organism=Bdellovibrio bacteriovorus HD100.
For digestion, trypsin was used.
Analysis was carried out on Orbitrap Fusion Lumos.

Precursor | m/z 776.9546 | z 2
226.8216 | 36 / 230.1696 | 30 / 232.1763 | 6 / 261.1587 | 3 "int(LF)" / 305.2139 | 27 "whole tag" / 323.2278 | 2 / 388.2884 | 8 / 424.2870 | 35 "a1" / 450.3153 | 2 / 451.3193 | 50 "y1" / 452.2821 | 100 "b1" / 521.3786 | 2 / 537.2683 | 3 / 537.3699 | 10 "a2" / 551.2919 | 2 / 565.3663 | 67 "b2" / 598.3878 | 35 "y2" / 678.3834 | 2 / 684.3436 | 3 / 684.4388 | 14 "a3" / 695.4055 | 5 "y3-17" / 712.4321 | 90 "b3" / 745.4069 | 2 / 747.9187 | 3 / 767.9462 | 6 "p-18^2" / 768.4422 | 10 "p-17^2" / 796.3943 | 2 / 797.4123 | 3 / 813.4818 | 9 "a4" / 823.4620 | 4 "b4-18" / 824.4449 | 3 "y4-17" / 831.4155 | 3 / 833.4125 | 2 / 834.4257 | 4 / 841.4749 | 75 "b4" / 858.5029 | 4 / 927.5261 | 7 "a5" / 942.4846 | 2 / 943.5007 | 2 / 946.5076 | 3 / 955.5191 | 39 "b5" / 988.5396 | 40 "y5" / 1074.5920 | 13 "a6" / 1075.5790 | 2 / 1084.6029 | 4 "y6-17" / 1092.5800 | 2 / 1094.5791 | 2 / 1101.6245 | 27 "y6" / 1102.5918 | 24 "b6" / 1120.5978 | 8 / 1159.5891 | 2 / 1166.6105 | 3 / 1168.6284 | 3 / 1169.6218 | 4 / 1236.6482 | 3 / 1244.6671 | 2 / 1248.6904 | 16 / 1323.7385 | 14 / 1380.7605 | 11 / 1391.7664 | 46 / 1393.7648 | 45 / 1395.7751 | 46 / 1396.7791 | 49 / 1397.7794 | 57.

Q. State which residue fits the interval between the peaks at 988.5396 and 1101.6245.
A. A difference of 113.0849 is observed; it matches leucine or isoleucine (L/I), residue mass 113.0841.

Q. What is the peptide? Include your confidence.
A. {"[TMTpro]-FLFENFK[TMTpro]": "99%"}

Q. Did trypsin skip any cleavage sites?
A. No, none.

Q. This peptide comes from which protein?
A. Malonyl CoA-acyl carrier protein transacylase (fabD, Q6MLJ6), residues 19 to 25.